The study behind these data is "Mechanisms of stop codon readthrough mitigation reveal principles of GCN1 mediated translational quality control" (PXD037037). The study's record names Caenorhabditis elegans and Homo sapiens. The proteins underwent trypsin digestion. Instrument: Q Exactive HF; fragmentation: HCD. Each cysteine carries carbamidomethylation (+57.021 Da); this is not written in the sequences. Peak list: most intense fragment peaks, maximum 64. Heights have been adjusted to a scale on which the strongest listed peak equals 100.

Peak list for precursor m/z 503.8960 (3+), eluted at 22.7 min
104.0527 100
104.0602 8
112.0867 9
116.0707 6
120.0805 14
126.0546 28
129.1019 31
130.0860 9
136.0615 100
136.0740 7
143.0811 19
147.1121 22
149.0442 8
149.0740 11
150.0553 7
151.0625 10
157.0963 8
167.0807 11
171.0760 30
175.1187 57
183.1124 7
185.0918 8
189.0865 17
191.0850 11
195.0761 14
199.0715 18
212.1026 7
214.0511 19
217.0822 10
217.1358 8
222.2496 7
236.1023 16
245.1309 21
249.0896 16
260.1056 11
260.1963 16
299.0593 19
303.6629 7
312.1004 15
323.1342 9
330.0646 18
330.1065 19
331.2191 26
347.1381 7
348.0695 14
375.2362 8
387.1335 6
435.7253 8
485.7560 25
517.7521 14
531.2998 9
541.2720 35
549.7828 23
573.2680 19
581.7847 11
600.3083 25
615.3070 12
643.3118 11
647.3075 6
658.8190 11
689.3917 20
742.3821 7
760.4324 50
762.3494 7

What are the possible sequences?
ESMQM(+15.99)QVEAERR 0.99

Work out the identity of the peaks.
104.0527 imm M
112.0867 imm R-17
175.1187 y1
189.0865 a2
199.0715 b2-18
217.0822 b2
330.1065 b3-18
331.2191 y2
347.1381 internal-SMQ
435.7253 y7-17(2+)
485.7560 y8-64(2+)
517.7521 y8(2+)
531.2998 y4
549.7828 y9-64(2+)
573.2680 y9-17(2+)
581.7847 y9(2+)
615.3070 y10-64(2+)
643.3118 y5-17
647.3075 y10(2+)
742.3821 y6-17

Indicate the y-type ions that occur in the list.
y1, y2, y4, y8, y9 and y10.

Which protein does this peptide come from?
Stomatin-like protein 2, mitochondrial (STOML2, Q9UJZ1, Homo sapiens), residues 188 to 199.

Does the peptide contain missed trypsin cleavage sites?
Missed sites: 1, after R11.